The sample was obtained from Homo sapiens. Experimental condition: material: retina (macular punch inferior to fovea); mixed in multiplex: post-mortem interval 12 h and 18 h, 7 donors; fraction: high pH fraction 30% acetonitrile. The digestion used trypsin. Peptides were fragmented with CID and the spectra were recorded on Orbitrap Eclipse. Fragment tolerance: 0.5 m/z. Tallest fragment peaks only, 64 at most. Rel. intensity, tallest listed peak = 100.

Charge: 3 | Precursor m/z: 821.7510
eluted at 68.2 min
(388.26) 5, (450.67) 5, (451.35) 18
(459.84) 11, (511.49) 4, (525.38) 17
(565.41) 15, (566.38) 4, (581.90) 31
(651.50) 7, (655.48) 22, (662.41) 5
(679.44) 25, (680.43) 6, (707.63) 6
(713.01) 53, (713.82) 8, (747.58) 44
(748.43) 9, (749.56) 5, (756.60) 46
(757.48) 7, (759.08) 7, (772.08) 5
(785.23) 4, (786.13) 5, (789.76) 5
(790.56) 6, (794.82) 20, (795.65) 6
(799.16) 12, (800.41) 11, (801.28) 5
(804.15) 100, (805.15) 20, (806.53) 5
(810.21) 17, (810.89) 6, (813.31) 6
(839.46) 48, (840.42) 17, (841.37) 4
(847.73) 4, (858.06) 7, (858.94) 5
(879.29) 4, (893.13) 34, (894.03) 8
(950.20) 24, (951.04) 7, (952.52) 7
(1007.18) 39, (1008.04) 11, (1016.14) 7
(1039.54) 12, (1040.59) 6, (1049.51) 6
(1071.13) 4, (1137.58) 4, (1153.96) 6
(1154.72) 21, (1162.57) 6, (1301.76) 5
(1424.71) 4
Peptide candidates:
  (+304.21)-M(+15.99)HESLMLFDSIC(+57.02)NNK(+304.21) - likely, 80%
  (+304.21)-MHESLM(+15.99)LFDSIC(+57.02)NNK(+304.21) - unlikely, 20%
Protein match: Guanine nucleotide-binding protein G(o) subunit alpha (GNAO1, P09471)
Fragment ions (best match): 451.35 -> y1; 459.84 -> b5++; 525.38 -> b6++; 565.41 -> y2; 566.38 -> y2 13C; 581.90 -> b7++; 651.50 -> y8++; 655.48 -> b8++; 662.41 -> y3-NH3; 679.44 -> y3; 680.43 -> y3 13C; 713.01 -> b9++; 747.58 -> b10-H2O++; 756.60 -> b10++; 804.15 -> b11-H2O++; 839.46 -> y4; 840.42 -> y4 13C; 893.13 -> b12++; 950.20 -> b13++; 952.52 -> y5; 1007.18 -> b14++; 1039.54 -> y6; 1040.59 -> y6 13C; 1049.51 -> b6; 1137.58 -> y7-NH3; 1154.72 -> y7; 1162.57 -> b7; 1301.76 -> y8; 1424.71 -> b9